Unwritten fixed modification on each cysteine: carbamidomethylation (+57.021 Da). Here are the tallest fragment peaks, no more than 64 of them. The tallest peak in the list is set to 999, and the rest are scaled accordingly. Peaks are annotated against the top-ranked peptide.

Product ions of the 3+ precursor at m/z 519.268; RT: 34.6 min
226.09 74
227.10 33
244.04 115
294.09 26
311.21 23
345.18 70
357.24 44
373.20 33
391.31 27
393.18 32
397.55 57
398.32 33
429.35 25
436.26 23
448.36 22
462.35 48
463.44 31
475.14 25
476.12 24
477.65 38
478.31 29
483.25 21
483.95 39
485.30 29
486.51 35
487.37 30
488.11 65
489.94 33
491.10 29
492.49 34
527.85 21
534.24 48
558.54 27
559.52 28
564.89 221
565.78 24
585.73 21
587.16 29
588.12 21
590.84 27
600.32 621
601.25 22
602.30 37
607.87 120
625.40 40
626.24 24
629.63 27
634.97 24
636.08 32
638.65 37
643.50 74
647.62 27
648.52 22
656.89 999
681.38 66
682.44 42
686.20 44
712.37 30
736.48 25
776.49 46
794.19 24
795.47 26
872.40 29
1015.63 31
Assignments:
m/z 1015.63: y9
m/z 564.89: y10(2+) +L
m/z 600.32: y11(2+) +A
m/z 357.24: b3 +DQL
m/z 244.04: b2 or y2
m/z 656.89: y12(2+) or b12(2+)
Best match: DQLALPSESNEKPK - probable, 90%
Formula: C66H110N18O25
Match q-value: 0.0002
From protein: Kinase non-catalytic C-lobe domain-containing protein 1 (Kndc1, Q0KK55)
Position in protein: 703-716
Taxon: Mus musculus
Observed mass: 1554.782 Da
Order not fixed by the main ion series: D1-L3, P6-K14

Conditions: Organisms in this study: Mus musculus and Rattus norvegicus. Sample conditions: method: Orbitrap Elite, nanoLC-MS/MS, CID top-10, positive; genotype: wild type; treatment: affinity purification with anti-GluA1-4 antibody mix. Protease for the digest: trypsin. Fragmented by CID. Fragment m/z values are accurate only to about 0.5.